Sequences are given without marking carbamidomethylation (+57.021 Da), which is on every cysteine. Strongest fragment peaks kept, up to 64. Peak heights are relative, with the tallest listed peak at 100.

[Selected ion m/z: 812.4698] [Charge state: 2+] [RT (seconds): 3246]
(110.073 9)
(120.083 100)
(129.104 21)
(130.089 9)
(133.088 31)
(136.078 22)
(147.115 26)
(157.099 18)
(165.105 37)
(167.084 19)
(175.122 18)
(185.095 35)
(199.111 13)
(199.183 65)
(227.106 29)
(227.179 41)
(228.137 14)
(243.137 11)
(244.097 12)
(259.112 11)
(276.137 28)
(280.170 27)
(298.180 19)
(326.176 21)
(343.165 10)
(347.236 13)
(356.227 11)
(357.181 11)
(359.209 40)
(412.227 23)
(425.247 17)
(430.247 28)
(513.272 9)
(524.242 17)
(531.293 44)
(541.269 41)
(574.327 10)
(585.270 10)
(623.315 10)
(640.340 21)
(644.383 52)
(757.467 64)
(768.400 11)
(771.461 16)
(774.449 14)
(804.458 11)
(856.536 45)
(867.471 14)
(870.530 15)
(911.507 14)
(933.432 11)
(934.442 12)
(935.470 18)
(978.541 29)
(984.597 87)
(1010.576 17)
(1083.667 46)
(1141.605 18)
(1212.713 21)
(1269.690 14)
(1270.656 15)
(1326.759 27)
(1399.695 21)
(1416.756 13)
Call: PSLNEVQVIITAPSR, 0.99
Modified residues: none
Calculated monoisotopic mass: 1622.8992 Da
Precursor mass error: +15.9 ppm
Share of listed intensity explained: 57%
Backbone bonds with an ion: 12 of 14
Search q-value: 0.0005
Protein match: DEAD-box ATP-dependent RNA helicase CshB (cshB, A0A1D2K914)
Location: 70-84
Observed mass: 1622.925 Da
Order taken from the database: P1-S2, P13-S14
Fragment ions: 157.099 [a2+]; 167.084 [b2-H2O+]; 175.122 [y1+]; 185.095 [b2+]; 199.183 [int(II-CO)]; 227.179 [int(II)]; 228.137 [int(LN)]; 244.097 [int(NE)]; 280.170 [b3-H2O+]; 298.180 [b3+]; 343.165 [int(NEV)]; 357.181 [int(LNE)]; 359.209 [y3+]; 412.227 [b4+]; 430.247 [y4+]; 513.272 [a5+]; 524.242 [b5-NH3+]; 531.293 [y5+]; 541.269 [b5+]; 623.315 [b6-NH3+]; 640.340 [b6+]; 644.383 [y6+]; 757.467 [y7+]; 768.400 [b7+]; 856.536 [y8+]; 867.471 [b8+]; 984.597 [y9+]; 1083.667 [y10+]; 1212.713 [y11+]; 1326.759 [y12+]

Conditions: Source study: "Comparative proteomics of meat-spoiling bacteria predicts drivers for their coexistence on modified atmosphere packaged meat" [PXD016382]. Sample conditions: material: bacterial cells; medium: meat simulation medium; time: exponential growth phase. The proteins underwent trypsin digestion. Mass spectrometer Q Exactive HF-X, fragmentation HCD.